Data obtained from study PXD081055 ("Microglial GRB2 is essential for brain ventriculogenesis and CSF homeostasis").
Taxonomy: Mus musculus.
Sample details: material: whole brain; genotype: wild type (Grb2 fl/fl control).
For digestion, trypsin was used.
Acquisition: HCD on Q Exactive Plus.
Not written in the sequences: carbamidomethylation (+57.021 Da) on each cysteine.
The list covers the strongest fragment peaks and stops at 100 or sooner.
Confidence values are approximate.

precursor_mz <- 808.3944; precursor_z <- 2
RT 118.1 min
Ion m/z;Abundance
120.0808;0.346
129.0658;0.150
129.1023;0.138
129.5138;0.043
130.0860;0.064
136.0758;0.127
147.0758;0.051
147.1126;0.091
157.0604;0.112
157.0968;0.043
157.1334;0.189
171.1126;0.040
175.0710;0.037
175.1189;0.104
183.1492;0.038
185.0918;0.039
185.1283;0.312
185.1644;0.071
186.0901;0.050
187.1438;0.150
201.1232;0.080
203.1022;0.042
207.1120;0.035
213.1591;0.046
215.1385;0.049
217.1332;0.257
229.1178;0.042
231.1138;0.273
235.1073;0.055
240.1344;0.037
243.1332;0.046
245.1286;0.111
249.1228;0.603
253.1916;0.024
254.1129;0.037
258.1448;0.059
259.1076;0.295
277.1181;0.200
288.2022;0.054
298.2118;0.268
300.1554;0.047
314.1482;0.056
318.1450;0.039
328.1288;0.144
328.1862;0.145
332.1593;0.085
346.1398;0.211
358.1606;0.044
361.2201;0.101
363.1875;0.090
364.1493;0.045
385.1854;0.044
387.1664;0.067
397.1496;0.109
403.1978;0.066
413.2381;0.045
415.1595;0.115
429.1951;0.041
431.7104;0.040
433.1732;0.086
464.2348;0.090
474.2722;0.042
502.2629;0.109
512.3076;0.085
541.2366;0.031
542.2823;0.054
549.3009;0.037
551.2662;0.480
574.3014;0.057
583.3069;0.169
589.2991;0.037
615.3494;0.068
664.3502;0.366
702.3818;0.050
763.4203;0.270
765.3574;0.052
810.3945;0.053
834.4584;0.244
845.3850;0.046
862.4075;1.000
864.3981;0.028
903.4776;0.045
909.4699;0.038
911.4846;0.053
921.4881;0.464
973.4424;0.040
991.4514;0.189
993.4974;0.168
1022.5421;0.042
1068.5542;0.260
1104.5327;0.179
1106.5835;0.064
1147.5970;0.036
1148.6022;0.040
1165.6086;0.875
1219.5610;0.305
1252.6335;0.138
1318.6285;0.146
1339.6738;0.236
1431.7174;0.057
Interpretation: EFSSPFSAVISTSEK
Confidence: very high
Elemental formula: C72H110N16O26
Calculated monoisotopic mass: 1614.7777 Da
Mass error: -2.1 ppm
Matched intensity: 56%
Bond coverage: 12 of 14
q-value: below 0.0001
Order taken from the database: E1-F2, S13-E14
Peak assignments: [(1165.61, "y11"), (249.12, "a2"), (551.27, "y5"), (921.49, "y9"), (664.35, "y6"), (120.08, "immonium F"), (259.11, "b2-H2O"), (763.42, "y7"), (1068.55, "y10"), (217.13, "int(PF-CO)"), (834.46, "y8"), (1339.67, "y13"), (346.14, "b3-H2O"), (277.12, "b2"), (583.31, "y11++"), (129.10, "y1-H2O"), (1252.63, "y12"), (157.06, "int(SS-H2O)"), (245.13, "int(PF)"), (502.26, "int(PFSAV)"), (147.11, "y1"), (363.19, "y3"), (464.23, "y4"), (433.17, "b4-H2O"), (332.16, "int(SPF)"), (201.12, "int(IS)"), (185.16, "int(VI-CO)"), (615.35, "int(PFSAVI)"), (403.20, "int(PFSA)"), (130.09, "y1-NH3"), (258.14, "y2-H2O"), (574.30, "y11-H2O++"), (314.15, "int(SPF-H2O)"), (235.11, "int(FS)"), (147.08, "int(SS-CO)"), (213.16, "int(VI)"), (903.48, "y9-H2O"), (364.15, "b3"), (157.10, "int(SP-CO)"), (1148.60, "y11-H2O iso1"), (171.11, "int(AV)"), (185.09, "int(SP)"), (175.07, "int(SS)"), (1147.60, "y11-H2O"), (207.11, "int(FS-CO)")]